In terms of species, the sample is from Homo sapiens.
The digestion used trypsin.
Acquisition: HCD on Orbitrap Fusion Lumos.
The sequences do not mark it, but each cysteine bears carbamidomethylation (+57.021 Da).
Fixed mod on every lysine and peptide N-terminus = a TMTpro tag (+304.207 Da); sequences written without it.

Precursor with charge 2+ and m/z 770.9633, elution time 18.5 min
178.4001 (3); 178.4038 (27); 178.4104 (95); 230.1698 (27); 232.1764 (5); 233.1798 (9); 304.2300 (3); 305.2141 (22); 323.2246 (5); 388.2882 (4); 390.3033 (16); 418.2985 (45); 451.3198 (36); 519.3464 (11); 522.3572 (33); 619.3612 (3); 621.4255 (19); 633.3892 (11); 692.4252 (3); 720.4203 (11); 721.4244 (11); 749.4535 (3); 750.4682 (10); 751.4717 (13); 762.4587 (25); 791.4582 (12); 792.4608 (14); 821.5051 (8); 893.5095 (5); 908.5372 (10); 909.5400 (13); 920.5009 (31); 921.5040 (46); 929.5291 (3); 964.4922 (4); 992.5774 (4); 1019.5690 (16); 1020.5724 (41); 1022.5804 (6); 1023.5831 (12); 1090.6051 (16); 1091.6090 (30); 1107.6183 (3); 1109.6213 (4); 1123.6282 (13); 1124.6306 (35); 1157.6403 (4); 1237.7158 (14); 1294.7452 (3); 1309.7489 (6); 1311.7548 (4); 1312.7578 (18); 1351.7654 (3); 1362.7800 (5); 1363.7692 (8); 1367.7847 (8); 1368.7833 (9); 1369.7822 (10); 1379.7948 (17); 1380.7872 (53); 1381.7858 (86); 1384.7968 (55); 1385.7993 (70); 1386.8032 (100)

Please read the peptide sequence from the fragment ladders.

Precursor: m/z 770.9633; charge: 2+; neutral mass: 1539.912 Da.

y ladder, starting at 19.018 for water plus a proton, read from the C-terminus:
y1 451.3198: +432.3020 = K(+304.21)
y2 522.3572: +71.0374 = A
y3 621.4255: +99.0683 = V
y4 750.4682: +129.0427 = E
y5 821.5051: +71.0369 = A
y6 908.5372: +87.0321 = S
y7 1022.5804: +114.0432 = N
y8 1123.6282: +101.0478 = T
The last y ion falls 417.29 short of MH+, which corresponds to L/I with the terminal +304.21

Reading the b ions from the N-terminus, with a proton (1.007) as the start:
b1 418.2985: +417.2912 = L/I with the terminal +304.21
b2 519.3464: +101.0479 = T
b3 633.3892: +114.0428 = N
b4 720.4203: +87.0311 = S
b5 791.4582: +71.0379 = A
b6 920.5009: +129.0427 = E
b7 1019.5690: +99.0681 = V
b8 1090.6051: +71.0361 = A
The gap from the last b ion to the whole peptide (MH+, less water) is 432.30, which corresponds to K(+304.21)

The matched peptide is LTNSAEVAK, calculated mass 1539.912 Da. The masses do not tell L from I, so that choice is not read from the ladders.

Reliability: firm, 99%
Marked peaks: cleaved tag 305.2141, a1 390.3033, b1 418.2985, y1 451.3198, b2 519.3464, y2 522.3572, y3 621.4255, b3 633.3892, a4 692.4252, b4 720.4203, y4 750.4682, b5 791.4582, y5 821.5051, y6 908.5372, b6 920.5009, b7 1019.5690, y7 1022.5804, b8 1090.6051, y8 1123.6282